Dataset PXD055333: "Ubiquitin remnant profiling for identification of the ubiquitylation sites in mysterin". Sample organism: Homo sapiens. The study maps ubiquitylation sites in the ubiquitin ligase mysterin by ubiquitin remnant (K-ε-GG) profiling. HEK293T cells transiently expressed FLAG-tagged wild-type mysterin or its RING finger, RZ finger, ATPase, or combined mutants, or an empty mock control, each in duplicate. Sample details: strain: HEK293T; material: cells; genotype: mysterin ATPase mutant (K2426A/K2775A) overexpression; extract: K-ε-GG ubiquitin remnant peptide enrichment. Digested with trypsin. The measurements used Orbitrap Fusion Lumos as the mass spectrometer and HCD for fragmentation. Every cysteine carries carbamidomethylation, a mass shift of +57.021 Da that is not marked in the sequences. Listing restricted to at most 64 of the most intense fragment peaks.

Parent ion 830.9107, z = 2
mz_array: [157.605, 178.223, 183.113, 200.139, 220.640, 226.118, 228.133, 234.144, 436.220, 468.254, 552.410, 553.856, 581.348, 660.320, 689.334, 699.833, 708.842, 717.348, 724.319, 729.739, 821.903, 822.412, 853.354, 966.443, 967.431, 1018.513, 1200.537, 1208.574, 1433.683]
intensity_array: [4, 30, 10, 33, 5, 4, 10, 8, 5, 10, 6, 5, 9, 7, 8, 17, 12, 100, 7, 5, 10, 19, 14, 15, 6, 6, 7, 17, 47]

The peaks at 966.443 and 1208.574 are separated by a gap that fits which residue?
Delta = 242.131; match: lysine (K) with a diglycine remnant of ubiquitin (residue mass 242.138).

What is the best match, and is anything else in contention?
QVPQK(+114.04)LEQCMASK - confident

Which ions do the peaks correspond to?
y2 = 234.144, y4 = 436.220, y6 = 724.319, y7 = 853.354, y8 = 966.443, y9 = 1208.574, y11 = 1433.683, y11++ = 717.348, b2 = 228.133, y11-NH3++ = 708.842, a2 = 200.139, parent-H2O++ = 821.903, PQ internal = 226.118, PQK(+114.04) internal = 468.254, parent-H2O++ M+1 = 822.412

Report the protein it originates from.
Exocyst complex component 4 (EXOC4, Q96A65), residues 136 to 148.